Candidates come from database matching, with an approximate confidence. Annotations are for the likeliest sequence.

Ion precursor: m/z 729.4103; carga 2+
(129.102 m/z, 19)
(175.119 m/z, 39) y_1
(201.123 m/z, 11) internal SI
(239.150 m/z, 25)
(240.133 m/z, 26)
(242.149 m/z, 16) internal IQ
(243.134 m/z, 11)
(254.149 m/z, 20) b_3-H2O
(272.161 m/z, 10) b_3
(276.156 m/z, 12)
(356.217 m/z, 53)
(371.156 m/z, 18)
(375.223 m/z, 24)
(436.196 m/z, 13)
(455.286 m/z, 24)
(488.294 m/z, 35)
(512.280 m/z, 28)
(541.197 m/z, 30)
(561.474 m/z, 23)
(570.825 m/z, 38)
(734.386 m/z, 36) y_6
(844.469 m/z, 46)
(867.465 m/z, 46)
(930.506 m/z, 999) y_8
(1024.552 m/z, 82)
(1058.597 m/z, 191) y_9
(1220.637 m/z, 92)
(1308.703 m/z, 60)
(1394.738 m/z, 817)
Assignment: ASIQKPVTMVLDR
Match probability: 90%
Modifications: none
Monoisotopic mass: 1456.8072 Da
Precursor mass error: -0.8 ppm
Explained intensity: 46%
Cleavages seen: 5 of 12
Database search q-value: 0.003
Protein match: Plasma membrane ATPase (PMA2, Q93Z22)
Protein positions: 1010-1022
Species: Chlamydomonas reinhardtii
Residues whose order the peaks leave open: A1-I3, P6-V7, T8-D12

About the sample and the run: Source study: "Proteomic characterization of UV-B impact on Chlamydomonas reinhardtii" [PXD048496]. Taxon: Chlamydomonas reinhardtii. The proteins underwent trypsin digestion. The peptides were measured on Q Exactive HF.